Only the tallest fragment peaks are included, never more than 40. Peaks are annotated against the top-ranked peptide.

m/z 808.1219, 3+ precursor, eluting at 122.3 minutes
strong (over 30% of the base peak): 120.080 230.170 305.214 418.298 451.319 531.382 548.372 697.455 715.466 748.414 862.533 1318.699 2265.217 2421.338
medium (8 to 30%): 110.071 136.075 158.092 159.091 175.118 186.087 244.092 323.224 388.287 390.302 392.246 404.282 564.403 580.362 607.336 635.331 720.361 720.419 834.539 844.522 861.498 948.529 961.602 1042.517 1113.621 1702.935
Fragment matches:
451.319	y1
548.372	y2
1113.621	y7
1702.935	y12
392.246	b1
607.336	b4
720.419	b5
948.529	b7
120.080	Imm-F
136.075	Imm-Y
305.214	tag ion
Shortlist:
1. (tmtpro)-STGGILDVYVFLGPEPK(tmtpro) with a sodium ion in place of a proton (+21.982 Da); the site is not settled (uncertain)

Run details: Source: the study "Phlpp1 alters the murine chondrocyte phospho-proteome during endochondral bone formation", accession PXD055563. The sample derives from Mus musculus. Experimental condition: material: chondrocytes; extract: total protein (unenriched); fraction: 03. Proteins were proteolysed with trypsin. The data come from Orbitrap Fusion Lumos.